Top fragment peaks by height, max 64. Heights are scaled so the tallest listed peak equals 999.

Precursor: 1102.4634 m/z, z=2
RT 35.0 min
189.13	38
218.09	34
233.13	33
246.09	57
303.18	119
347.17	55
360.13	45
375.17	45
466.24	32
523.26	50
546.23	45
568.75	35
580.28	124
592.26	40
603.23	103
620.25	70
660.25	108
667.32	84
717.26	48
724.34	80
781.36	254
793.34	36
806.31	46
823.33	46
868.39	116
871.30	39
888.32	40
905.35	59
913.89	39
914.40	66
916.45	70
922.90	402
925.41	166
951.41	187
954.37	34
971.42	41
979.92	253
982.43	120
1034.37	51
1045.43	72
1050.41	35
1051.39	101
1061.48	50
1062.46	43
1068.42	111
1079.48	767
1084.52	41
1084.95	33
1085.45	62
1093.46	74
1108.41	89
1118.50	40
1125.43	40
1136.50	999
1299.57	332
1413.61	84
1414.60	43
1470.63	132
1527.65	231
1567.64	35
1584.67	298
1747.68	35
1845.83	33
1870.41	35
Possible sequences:
1. NMGGPYGGGNYGPGGSGGSGGYGGR(+14.02) (prob. 0.90)
Modifications: methylation on R25; Molecular formula: C91H130N30O33S; Monoisotopic mass: 2202.9137 Da; Intensity explained: 90%; Protein: Heterogeneous nuclear ribonucleoproteins A2/B1 (HNRNPA2B1, P22626); Organism: Homo sapiens; Residues whose order the peaks leave open: P5-Y6
Fragment matches: y1 = 189.13 | a2 = 218.09 | b2 = 246.09 | y3 = 303.18 | b4 = 360.13 | internal GGPY = 375.17 | y4 = 466.24 | y5 = 523.26 | internal PYGGGN = 546.23 | y14++ = 568.75 | y6 = 580.28 | a6 = 592.26 | b6-NH3 = 603.23 | b6 = 620.25 | b7-NH3 = 660.25 | y7 = 667.32 | b8-NH3 = 717.26 | y8 = 724.34 | y9 = 781.36 | y10 = 868.39 | b10-NH3 = 888.32 | b10 = 905.35 | y21-H2O++ = 913.89 | y21-NH3++ = 914.40 | y21++ = 922.90 | y11 = 925.41 | y22++ = 951.41 | y23++ = 979.92 | y12 = 982.43 | y24++ = 1045.43 | b11-H2O = 1050.41 | b11-NH3 = 1051.39 | y13-H2O = 1061.48 | y13-NH3 = 1062.46 | b11 = 1068.42 | y13 = 1079.48 | p-H2O++ = 1093.46 | b12-NH3 = 1108.41 | y14-H2O = 1118.50 | b12 = 1125.43 | y14 = 1136.50 | y15 = 1299.57 | y16 = 1413.61 | y17 = 1470.63 | y18 = 1527.65 | y19-NH3 = 1567.64 | y19 = 1584.67

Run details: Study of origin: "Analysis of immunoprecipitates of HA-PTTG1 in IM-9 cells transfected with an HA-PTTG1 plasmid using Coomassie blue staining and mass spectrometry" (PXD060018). organism=Homo sapiens. Sample conditions: strain: IM-9; material: cells; genotype: overexpression of HA-PTTG1; treatment: anti-HA immunoprecipitation (bait HA-PTTG1); extract: anti-HA agarose immunoprecipitate, SDS-PAGE gel bands. Proteolysis: trypsin. Spectra were acquired by HCD fragmentation; the instrument was LTQ Orbitrap.